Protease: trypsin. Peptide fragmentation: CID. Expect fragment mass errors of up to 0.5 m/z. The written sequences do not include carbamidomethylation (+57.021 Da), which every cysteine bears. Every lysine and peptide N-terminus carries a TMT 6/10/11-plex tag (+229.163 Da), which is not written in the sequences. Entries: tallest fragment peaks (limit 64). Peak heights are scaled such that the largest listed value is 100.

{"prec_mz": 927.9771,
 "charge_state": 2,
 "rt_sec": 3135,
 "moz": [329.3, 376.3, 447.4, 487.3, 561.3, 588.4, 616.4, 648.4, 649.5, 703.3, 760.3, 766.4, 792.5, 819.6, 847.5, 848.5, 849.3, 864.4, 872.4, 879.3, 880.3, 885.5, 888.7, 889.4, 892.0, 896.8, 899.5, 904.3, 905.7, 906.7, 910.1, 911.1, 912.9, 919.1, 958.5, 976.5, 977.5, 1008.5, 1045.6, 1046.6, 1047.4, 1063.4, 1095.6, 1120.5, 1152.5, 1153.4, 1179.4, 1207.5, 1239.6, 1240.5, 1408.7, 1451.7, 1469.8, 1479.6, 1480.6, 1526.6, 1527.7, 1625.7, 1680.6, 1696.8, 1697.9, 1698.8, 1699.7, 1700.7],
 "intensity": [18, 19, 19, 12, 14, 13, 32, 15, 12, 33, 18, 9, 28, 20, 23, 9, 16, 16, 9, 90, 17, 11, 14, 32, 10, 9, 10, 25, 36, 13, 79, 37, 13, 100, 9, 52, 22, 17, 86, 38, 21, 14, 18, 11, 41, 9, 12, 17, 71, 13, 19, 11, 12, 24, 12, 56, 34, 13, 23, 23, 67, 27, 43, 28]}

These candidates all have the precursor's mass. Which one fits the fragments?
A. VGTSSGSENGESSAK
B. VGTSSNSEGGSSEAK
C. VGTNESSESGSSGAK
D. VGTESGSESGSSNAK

VGTESGSESGSSNAK, labeled D.

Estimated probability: 99%
Labelled peaks:
* 329.3 = b1
* 376.3 = y1
* 447.4 = y2
* 487.3 = b3
* 561.3 = y3
* 588.4 = a4
* 616.4 = b4
* 648.4 = y4
* 703.3 = b5
* 760.3 = b6
* 792.5 = y6
* 847.5 = b7
* 848.5 = b7 M+1
* 879.3 = y7
* 880.3 = y7 M+1
* 919.1 = prec-18^2
* 958.5 = b8-18
* 976.5 = b8
* 977.5 = b8 M+1
* 1008.5 = y8
* 1045.6 = b9-18
* 1046.6 = b9-18 M+1
* 1063.4 = b9
* 1095.6 = y9
* 1120.5 = b10
* 1152.5 = y10
* 1153.4 = y10 M+1
* 1207.5 = b11
* 1239.6 = y11
* 1240.5 = y11 M+1
* 1408.7 = b13
* 1451.7 = y13-18 or a14
* 1469.8 = y13
* 1479.6 = b14
* 1480.6 = b14 M+1
* 1526.6 = y14
* 1527.7 = y14 M+1